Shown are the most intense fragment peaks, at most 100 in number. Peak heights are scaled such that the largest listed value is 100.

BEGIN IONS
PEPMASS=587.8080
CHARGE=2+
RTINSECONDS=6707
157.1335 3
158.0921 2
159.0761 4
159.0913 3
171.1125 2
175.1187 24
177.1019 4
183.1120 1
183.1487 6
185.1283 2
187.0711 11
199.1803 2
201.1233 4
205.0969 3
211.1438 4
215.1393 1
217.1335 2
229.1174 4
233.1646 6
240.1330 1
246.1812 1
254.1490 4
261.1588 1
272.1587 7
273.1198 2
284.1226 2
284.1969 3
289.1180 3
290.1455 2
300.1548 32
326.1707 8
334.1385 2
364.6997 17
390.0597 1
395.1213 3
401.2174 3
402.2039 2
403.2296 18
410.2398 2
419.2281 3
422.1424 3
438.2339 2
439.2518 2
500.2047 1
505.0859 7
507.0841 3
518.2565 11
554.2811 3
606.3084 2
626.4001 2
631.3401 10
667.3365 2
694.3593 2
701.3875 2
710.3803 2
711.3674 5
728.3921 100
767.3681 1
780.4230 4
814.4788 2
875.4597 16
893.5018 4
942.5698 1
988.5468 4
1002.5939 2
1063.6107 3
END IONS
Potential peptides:
* ADLFPLDLDR (0.99)
Mods: none | Elemental formula: C53H83N13O17 | Mass error: -1.3 ppm | Explained intensity: 77% | Bond coverage: 8 of 9 | Neutral mass: 1173.601 Da
Fragment ions: 158.09: y1-NH3, 159.08: a2, 175.12: y1, 183.15: internal PL-CO, 187.07: b2, 201.12: internal DL-CO, 211.14: internal PL, 229.12: internal DL, 233.16: internal LF-CO, 261.16: internal LF, 272.16: a3, 273.12: y2-NH3, 290.15: y2, 300.15: b3, 326.17: internal PLD, 364.70: y6²⁺, 403.23: y3, 438.23: y7²⁺, 439.25: internal PLDL, 518.26: y4, 554.28: internal PLDLD, 631.34: y5, 710.38: y6-H2O, 711.37: y6-NH3, 728.39: y6, 875.46: y7, 988.55: y8

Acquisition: Species listed for the study: Alteromonas macleodii and Ruegeria pomeroyi DSS-3. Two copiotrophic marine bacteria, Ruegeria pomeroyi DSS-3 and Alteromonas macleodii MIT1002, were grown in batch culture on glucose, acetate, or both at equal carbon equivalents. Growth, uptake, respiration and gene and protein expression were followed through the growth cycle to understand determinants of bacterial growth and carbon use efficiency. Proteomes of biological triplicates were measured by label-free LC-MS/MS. Protein digestion was performed with trypsin. The instrument used was Orbitrap Fusion.